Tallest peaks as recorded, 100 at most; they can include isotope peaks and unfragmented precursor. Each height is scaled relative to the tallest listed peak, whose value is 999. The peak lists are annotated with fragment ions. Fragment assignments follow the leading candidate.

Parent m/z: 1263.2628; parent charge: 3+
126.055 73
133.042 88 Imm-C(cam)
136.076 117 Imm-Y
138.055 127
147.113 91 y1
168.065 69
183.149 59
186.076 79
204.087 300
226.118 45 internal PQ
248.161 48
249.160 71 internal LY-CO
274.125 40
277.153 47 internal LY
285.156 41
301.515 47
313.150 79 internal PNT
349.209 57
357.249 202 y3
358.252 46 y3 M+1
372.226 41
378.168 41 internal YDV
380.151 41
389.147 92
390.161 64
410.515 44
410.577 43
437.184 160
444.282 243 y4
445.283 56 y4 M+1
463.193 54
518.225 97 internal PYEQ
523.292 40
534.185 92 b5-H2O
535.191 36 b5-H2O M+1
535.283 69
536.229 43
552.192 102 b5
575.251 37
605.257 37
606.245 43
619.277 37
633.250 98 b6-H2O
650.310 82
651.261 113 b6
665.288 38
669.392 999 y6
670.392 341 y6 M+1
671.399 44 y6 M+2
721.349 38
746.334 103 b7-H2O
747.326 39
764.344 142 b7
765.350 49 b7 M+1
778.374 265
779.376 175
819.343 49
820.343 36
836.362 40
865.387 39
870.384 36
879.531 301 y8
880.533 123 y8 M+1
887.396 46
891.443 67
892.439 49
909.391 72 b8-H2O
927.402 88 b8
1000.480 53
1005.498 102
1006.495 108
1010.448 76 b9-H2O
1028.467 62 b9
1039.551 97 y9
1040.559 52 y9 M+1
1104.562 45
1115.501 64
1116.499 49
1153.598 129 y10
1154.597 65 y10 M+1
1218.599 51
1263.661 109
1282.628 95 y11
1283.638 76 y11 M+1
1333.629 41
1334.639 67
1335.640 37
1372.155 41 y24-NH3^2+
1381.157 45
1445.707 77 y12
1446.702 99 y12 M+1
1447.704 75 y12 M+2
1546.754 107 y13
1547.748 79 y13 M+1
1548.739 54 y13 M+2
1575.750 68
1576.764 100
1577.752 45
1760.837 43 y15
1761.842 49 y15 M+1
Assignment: DGTYDVLYTPYEQGPNTIDVTYENC(cam)PIPQSPIK (99%)
Modified residues: carbamidomethylation on C25
Calculated monoisotopic mass: 3786.7611 Da
Mass error: +1.4 ppm
Matched intensity: 58%
Bond coverage: 16 of 32
Source protein: Uncharacterized protein (DPMN_118122, A0A9D4JN80)
Protein positions: 2543-2575
Observed mass: 3786.767 Da
Residues whose order the peaks leave open: D1-D5, P10-I18, D19-V20, P26-I27, P28-Q29, P31-I32

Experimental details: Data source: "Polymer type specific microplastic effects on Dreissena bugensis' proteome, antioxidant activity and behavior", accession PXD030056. The sample derives from Dreissena rostriformis bugensis. Quagga mussels (Dreissena bugensis) were exposed for nine days to microplastic particles of polyamide, polyethylene terephthalate, polystyrene or polylactic acid, or to ground mussel shell as a natural particle control. Behaviour, antioxidant enzyme activity and the digestive gland proteome were compared between exposure groups. The peptides result from digestion with trypsin. Instrument used: Q Exactive HF-X.